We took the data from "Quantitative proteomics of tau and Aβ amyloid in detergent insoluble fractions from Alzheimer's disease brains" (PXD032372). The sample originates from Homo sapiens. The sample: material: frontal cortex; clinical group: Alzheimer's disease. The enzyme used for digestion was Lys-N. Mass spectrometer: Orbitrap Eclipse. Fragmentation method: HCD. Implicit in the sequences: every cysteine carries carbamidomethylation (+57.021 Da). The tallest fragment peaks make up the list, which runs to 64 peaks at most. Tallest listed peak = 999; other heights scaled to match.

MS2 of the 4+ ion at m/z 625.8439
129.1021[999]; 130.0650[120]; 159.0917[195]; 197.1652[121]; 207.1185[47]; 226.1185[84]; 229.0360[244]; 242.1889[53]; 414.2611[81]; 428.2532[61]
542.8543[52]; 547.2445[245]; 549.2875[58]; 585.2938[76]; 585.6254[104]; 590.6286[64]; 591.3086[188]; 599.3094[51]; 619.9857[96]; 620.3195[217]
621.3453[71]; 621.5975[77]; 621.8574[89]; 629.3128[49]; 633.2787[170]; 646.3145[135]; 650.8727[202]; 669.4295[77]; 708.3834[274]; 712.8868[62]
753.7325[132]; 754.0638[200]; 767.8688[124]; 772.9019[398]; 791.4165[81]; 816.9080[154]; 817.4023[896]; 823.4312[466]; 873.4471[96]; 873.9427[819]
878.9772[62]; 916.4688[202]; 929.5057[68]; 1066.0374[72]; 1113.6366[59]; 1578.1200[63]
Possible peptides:
1) KIKDIAWTEDSKRIAVVGEGRE [firm]
Modified residues: none | Molecular formula: C109H182N32O35 | Theoretical neutral mass: 2499.3445 Da | Precursor mass error: +0.8 ppm | Backbone bonds with an ion: 11 of 21 | From protein: WD repeat-containing protein 1 (WDR1, O75083) | Species: Homo sapiens | Order taken from the database: D4-A6, E9-D10, S11-K12, I14-V16, G18-E22
What each peak is:
m/z 159.0917: immonium W
m/z 242.1889: b2
m/z 428.2532: b7^2
m/z 547.2445: y5
m/z 549.2875: y15^3
m/z 621.3453: precursor-H2O^4
m/z 621.5975: precursor-NH3^4
m/z 646.3145: y6
m/z 650.8727: y12^2
m/z 669.4295: b6
m/z 708.3834: b12^2
m/z 753.7325: y20^3
m/z 754.0638: y20^3 iso1
m/z 772.9019: y14^2
m/z 791.4165: y21^3
m/z 823.4312: y15^2
m/z 916.4688: y16^2
m/z 929.5057: y9
m/z 1066.0374: y19^2